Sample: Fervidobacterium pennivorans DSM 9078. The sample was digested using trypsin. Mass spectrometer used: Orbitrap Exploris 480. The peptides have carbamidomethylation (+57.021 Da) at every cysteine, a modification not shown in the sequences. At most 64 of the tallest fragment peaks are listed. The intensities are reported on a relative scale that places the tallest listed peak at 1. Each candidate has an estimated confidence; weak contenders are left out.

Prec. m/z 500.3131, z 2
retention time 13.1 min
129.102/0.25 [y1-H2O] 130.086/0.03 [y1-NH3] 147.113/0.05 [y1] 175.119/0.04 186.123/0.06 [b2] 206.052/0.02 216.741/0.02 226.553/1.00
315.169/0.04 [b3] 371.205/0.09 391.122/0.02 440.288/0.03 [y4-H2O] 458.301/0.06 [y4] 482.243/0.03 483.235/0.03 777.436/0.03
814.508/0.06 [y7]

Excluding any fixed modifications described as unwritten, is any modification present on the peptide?
No modification to report.

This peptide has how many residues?
It contains 9 residues.

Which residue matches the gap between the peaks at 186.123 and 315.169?
The separation is 129.046, consistent with glutamate (E) at residue mass 129.043.

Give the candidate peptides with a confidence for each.
GKEVKPTLK
How sure: 99%
Alternatives: none

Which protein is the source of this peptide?
Pyruvate, phosphate dikinase (Ferpe_0884, H9UBV4), residues 825 to 833.